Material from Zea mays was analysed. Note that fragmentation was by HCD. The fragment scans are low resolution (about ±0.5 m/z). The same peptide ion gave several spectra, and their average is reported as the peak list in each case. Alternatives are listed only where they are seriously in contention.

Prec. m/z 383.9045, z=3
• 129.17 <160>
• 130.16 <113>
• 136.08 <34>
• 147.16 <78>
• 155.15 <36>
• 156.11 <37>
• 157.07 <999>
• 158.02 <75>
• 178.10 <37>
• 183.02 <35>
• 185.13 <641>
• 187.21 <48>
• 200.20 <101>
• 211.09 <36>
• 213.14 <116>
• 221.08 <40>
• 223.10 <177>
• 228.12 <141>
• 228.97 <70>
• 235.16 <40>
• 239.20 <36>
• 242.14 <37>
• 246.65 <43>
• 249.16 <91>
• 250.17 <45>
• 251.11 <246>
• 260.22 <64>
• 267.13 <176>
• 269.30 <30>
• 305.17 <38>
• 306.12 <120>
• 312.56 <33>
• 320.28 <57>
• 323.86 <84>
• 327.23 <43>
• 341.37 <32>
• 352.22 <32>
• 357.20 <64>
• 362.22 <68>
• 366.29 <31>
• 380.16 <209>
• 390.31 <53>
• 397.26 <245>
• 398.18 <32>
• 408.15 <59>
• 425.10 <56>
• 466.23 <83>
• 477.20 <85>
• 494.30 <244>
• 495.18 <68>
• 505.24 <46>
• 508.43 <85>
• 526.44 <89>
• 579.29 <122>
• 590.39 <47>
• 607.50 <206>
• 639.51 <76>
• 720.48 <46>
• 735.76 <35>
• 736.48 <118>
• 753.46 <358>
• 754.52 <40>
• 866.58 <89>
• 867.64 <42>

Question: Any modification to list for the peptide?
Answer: No, nothing to report.

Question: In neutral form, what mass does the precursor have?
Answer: 1148.692 Da, the result of (m/z minus 1.00728) times 3.

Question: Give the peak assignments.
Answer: 129.17 -> y1-H2O | 147.16 -> y1 | 157.07 -> a2 | 185.13 -> b2 | 260.22 -> y2 | 320.28 -> y5(2+) | 397.26 -> y3 or b4 | 526.44 -> y4 | 639.51 -> y5 | 736.48 -> b7-NH3 or y6-NH3 | 753.46 -> y6 or b7 | 866.58 -> y7 | 867.64 -> y7 iso1

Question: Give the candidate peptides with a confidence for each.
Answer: AIVLNLEHIK
Certainty: confident